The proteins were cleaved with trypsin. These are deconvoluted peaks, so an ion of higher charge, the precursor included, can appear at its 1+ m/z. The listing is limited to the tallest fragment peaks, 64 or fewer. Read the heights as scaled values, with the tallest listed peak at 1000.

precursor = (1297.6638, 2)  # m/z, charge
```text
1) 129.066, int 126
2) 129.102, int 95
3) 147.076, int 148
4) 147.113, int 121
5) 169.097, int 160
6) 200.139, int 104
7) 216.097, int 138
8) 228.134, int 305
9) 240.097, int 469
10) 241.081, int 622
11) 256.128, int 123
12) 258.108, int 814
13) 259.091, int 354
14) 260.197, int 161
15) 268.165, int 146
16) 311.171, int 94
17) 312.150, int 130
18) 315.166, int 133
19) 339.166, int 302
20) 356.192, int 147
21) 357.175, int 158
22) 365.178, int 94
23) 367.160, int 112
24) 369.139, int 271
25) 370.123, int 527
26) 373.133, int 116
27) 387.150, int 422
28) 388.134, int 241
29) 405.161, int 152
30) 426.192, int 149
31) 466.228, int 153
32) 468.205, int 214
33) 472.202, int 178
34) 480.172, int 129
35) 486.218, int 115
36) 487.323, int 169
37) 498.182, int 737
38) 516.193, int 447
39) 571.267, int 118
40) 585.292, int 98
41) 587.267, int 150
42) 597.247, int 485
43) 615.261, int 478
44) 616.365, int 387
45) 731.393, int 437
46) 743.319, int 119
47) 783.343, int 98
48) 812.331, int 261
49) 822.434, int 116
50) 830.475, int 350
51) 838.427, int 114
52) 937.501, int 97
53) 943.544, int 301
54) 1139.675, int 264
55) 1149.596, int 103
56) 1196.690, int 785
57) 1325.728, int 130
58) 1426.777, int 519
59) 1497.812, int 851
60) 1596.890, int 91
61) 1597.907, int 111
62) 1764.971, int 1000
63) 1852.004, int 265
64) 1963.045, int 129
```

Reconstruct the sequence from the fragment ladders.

A precursor at m/z 1297.6638 with charge 2+ means a neutral mass of 2593.313 Da.

Reading the y ions from the C-terminus, with water plus a proton (19.018) as the start:
y1 147.113: +128.095 = K
y2 260.197: +113.084 = L/I
y4 487.323: +227.126 = a mass that would fit A + R, or L/I + N, or Q + V
y5 616.365: +129.042 = E
y6 731.393: +115.028 = D
y8 943.544: +212.151 = a mass that would fit L/I + V
y10 1139.675: +196.131 = a mass that would fit P + V
y11 1196.690: +57.015 = G
y12 1325.728: +129.038 = E
y13 1426.777: +101.049 = T
y14 1497.812: +71.035 = A
y15 1596.890: +99.078 = V
y17 1764.971: +168.081 = a mass that would fit A + P
y18 1852.004: +87.033 = S
Whole peptide (MH+) minus the last y ion: 742.32 = an unassigned stretch

Take a proton (1.007) as the start and read the b series from the N-terminus:
b2 259.091: +258.084 = perhaps E + E
b3 388.134: +129.043 = E
b4 516.193: +128.059 = Q
b5 615.261: +99.068 = V
b6 743.319: +128.058 = Q

Together the steps give [gap 258.084]EQVQS[gap 168.081]VATEG[gap 196.131][gap 212.151]DE[gap 227.126]LK, with each open stretch written as its mass. L is written for L/I.

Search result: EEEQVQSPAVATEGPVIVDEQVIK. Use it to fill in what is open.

EE accounts for the 258.084 gap (calc. 258.085).
PA accounts for the 168.081 gap (calc. 168.090).
PV accounts for the 196.131 gap (calc. 196.121).
IV accounts for the 212.151 gap (calc. 212.152).
QV accounts for the 227.126 gap (calc. 227.127).
Total: 2593.312 Da calculated, 2593.313 Da from the precursor.

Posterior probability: 99%
Labelled peaks:
129.10: y1-H2O
147.11: y1
169.10: int(PA)
200.14: int(QV-CO)
216.10: int(QS)
228.13: int(QV)
240.10: int(EQ-H2O)
241.08: b2-H2O
256.13: int(SPA)
258.11: int(EQ)
259.09: b2
260.20: y2
268.17: int(PAV)
315.17: int(VQS)
339.17: int(EQV-H2O)
356.19: int(QVQ)
357.18: int(EQV)
369.14: int(EEQ-H2O)
370.12: b3-H2O
373.13: int(DEQ)
387.15: int(EEQ)
388.13: b3
472.20: int(VDEQ)
486.22: int(EEQV)
487.32: y4
498.18: b4-H2O
516.19: b4
587.27: a5
597.25: b5-H2O
615.26: b5
616.37: y5
731.39: y6
743.32: b6
943.54: y8
1139.68: y10
1196.69: y11
1325.73: y12
1426.78: y13
1497.81: y14
1596.89: y15
1764.97: y17
1852.00: y18
1963.05: y19-NH3